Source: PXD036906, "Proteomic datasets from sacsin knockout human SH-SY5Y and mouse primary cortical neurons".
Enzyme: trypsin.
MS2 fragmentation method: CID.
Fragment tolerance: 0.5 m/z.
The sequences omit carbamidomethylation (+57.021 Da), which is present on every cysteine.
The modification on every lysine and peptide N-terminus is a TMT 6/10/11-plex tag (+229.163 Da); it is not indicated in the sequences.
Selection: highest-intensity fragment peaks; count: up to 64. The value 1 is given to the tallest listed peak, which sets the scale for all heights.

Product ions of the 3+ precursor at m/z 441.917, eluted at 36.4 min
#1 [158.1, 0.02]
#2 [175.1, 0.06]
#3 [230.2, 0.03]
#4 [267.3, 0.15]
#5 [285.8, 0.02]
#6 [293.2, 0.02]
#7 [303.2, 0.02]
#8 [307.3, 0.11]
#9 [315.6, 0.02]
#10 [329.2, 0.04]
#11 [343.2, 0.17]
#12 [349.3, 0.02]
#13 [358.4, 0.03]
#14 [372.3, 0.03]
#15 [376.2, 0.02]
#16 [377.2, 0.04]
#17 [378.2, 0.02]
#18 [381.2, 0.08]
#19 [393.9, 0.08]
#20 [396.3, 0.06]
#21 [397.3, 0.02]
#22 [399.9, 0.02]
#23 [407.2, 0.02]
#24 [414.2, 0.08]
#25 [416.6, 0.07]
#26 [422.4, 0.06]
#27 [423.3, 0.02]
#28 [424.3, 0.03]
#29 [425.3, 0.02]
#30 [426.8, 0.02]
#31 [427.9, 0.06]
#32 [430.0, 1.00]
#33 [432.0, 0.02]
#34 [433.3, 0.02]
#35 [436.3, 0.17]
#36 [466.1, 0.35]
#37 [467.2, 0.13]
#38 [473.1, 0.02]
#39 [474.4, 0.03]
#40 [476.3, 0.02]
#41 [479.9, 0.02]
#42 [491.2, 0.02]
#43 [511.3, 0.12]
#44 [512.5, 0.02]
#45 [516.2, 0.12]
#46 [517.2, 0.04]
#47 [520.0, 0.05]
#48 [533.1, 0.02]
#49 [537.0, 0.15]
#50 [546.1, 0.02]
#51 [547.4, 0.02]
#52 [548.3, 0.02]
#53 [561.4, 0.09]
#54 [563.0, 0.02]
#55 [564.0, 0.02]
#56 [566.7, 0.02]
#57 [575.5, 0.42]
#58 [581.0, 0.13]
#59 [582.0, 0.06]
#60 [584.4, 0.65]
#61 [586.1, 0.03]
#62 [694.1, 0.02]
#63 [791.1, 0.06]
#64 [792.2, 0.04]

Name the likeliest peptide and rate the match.
FRPLDYQR, confident, 99%

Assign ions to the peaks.
y1 = 175.1, b2^2 = 267.3, b4^2 = 372.3, b1 = 377.2, y6^2 = 396.3, b5^2 = 430.0, y3 = 466.1, y3 isotope = 467.2, b6^2 = 511.3, b2-NH3 = 516.2, b2-NH3 isotope = 517.2, b7^2 = 575.5, y4 = 581.0, y4 isotope = 582.0, y6 = 791.1, y6 isotope = 792.2

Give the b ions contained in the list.
b1, b2, b4, b5, b6 and b7.

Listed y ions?
y1, y3, y4 and y6.

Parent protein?
Thiamine-triphosphatase (Thtpa, Q8JZL3), residues 201 to 208.